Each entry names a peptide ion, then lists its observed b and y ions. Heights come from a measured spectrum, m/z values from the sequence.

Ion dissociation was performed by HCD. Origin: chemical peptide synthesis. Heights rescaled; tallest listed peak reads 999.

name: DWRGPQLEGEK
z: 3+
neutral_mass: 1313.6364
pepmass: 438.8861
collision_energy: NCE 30
peaks:
- [147.113, 290, "y(1)"]
- [229.611, 30, "b(3)²⁺"]
- [258.122, 50, "b(4)²⁺"]
- [276.155, 60, "y(2)"]
- [288.155, 50, "y(5)²⁺"]
- [302.114, 100, "b(2)"]
- [306.648, 120, "b(5)²⁺"]
- [333.177, 509, "y(3)"]
- [370.677, 110, "b(6)²⁺"]
- [400.711, 40, "y(7)²⁺"]
- [458.215, 90, "b(3)"]
- [462.219, 609, "y(4)"]
- [507.272, 999, "y(9)²⁺"]
- [515.236, 380, "b(4)"]
- [575.304, 729, "y(5)"]
- [600.312, 200, "y(10)²⁺"]
- [612.289, 20, "b(5)"]
- [703.362, 80, "y(6)"]
- [740.347, 300, "b(6)"]
- [853.432, 40, "b(7)"]
- [857.436, 20, "y(8)"]

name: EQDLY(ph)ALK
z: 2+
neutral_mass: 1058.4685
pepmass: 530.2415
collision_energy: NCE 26
peaks:
- [147.113, 280, "y(1)"]
- [258.108, 90, "b(2)"]
- [260.197, 160, "y(2)"]
- [331.234, 340, "y(3)"]
- [344.177, 30, "y(5)²⁺"]
- [373.135, 10, "b(3)"]
- [401.691, 50, "y(6)²⁺"]
- [465.720, 40, "y(7)²⁺"]
- [574.264, 889, "y(4)"]
- [687.348, 310, "y(5)"]
- [800.286, 20, "b(6)"]
- [802.375, 999, "y(6)"]

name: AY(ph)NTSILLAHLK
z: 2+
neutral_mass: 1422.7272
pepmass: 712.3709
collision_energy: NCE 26
peaks:
- [147.113, 130, "y(1)"]
- [260.197, 170, "y(2)"]
- [315.074, 509, "b(2)"]
- [397.256, 280, "y(3)"]
- [429.117, 400, "b(3)"]
- [468.293, 529, "y(4)"]
- [530.165, 440, "b(4)"]
- [555.338, 130, "y(10)²⁺"]
- [581.377, 500, "y(5)"]
- [582.776, 70, "b(10)²⁺"]
- [617.197, 80, "b(5)"]
- [639.318, 30, "b(11)²⁺"]
- [676.852, 120, "y(11)²⁺"]
- [694.461, 999, "y(6)"]
- [730.281, 110, "b(6)"]
- [807.545, 420, "y(7)"]
- [843.365, 120, "b(7)"]
- [894.577, 709, "y(8)"]
- [956.449, 60, "b(8)"]
- [995.625, 340, "y(9)"]
- [1027.486, 40, "b(9)"]
- [1109.668, 330, "y(10)"]
- [1164.545, 90, "b(10)"]
- [1277.629, 80, "b(11)"]

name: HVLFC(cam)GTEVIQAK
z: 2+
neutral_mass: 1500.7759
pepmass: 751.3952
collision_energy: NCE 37
peaks:
- [147.113, 180, "y(1)"]
- [218.150, 240, "y(2)"]
- [237.135, 999, "b(2)"]
- [346.208, 190, "y(3)"]
- [350.219, 210, "b(3)"]
- [459.293, 270, "y(4)"]
- [497.287, 120, "b(4)"]
- [558.361, 120, "y(5)"]
- [657.318, 80, "b(5)"]
- [687.404, 40, "y(6)"]
- [714.339, 70, "b(6)"]
- [788.451, 10, "y(7)"]
- [815.387, 80, "b(7)"]
- [845.473, 70, "y(8)"]
- [944.429, 330, "b(8)"]
- [1005.503, 70, "y(9)"]
- [1043.498, 230, "b(9)"]
- [1152.572, 80, "y(10)"]
- [1156.582, 60, "b(10)"]
- [1265.656, 100, "y(11)"]
- [1364.724, 10, "y(12)"]

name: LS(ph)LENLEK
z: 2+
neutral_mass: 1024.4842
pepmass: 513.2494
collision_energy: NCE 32
peaks:
- [147.113, 589, "y(1)"]
- [276.155, 370, "y(2)"]
- [281.090, 180, "b(2)"]
- [389.239, 330, "y(3)"]
- [503.282, 799, "y(4)"]
- [632.325, 999, "y(5)"]
- [637.259, 40, "b(5)"]
- [745.409, 599, "y(6)"]
- [912.407, 370, "y(7)"]

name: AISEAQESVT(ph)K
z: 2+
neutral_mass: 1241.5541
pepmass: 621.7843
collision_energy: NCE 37
peaks:
- [147.113, 240, "y(1)"]
- [185.128, 999, "b(2)"]
- [272.160, 210, "b(3)"]
- [328.127, 220, "y(2)"]
- [514.227, 430, "y(4)"]
- [842.366, 350, "y(7)"]
- [1058.440, 639, "y(9)"]

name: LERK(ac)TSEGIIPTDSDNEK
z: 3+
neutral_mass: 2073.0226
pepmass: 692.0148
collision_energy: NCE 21
peaks:
- [443.735, 10, "b(7)²⁺"]
- [453.196, 599, "y(8)²⁺"]
- [472.246, 80, "b(8)²⁺"]
- [509.738, 170, "y(9)²⁺"]
- [528.788, 460, "b(9)²⁺"]
- [585.330, 400, "b(10)²⁺"]
- [592.257, 10, "y(5)"]
- [633.856, 10, "b(11)²⁺"]
- [707.284, 20, "y(6)"]
- [808.332, 30, "y(7)"]
- [886.463, 20, "b(7)"]
- [905.385, 999, "y(8)"]
- [943.484, 70, "b(8)"]
- [1018.469, 70, "y(9)"]
- [1056.568, 320, "b(9)"]
- [1169.652, 240, "b(10)"]

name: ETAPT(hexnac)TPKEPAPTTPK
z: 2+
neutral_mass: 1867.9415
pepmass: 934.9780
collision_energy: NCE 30
peaks:
- [244.166, 779, "y(2)"]
- [345.213, 140, "y(3)"]
- [543.314, 270, "y(5)"]
- [583.824, 40, "y(11)²⁺"]
- [711.404, 390, "y(7)"]
- [784.414, 130, "y(13)²⁺"]
- [1065.594, 999, "y(10)"]
- [1166.642, 140, "y(11)"]
- [1423.695, 80, "b(12)"]

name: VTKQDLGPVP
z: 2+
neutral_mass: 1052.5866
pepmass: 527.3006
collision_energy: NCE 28
peaks:
- [116.071, 999, "y(1)"]
- [201.123, 100, "b(2)"]
- [215.139, 20, "y(2)"]
- [312.192, 20, "y(3)"]
- [369.213, 30, "y(4)"]
- [371.708, 20, "b(7)²⁺"]
- [420.235, 370, "b(8)²⁺"]
- [457.277, 20, "b(4)"]
- [469.769, 190, "b(9)²⁺"]
- [572.304, 30, "b(5)"]
- [685.388, 80, "b(6)"]
- [725.383, 20, "y(7)"]
- [742.409, 190, "b(7)"]
- [839.462, 60, "b(8)"]
- [853.478, 90, "y(8)"]
- [938.531, 539, "b(9)"]
- [954.525, 50, "y(9)"]

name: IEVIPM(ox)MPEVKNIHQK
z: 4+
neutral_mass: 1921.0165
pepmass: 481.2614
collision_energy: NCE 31
peaks:
- [147.113, 240, "y(1)"]
- [243.134, 519, "b(2)"]
- [275.171, 140, "y(2)"]
- [342.202, 350, "b(3)"]
- [364.877, 190, "y(9)³⁺"]
- [412.230, 210, "y(3)"]
- [433.764, 130, "y(7)²⁺"]
- [455.286, 390, "b(4)"]
- [489.920, 509, "y(12)³⁺"]
- [546.812, 999, "y(9)²⁺"]
- [552.339, 240, "b(5)"]
- [612.332, 190, "y(10)²⁺"]
- [639.357, 250, "y(5)"]
- [685.850, 90, "y(11)²⁺"]
- [699.375, 150, "b(6)"]
- [734.376, 559, "y(12)²⁺"]
- [767.452, 200, "y(6)"]
- [866.521, 150, "y(7)"]
- [1092.616, 200, "y(9)"]
- [1223.656, 130, "y(10)"]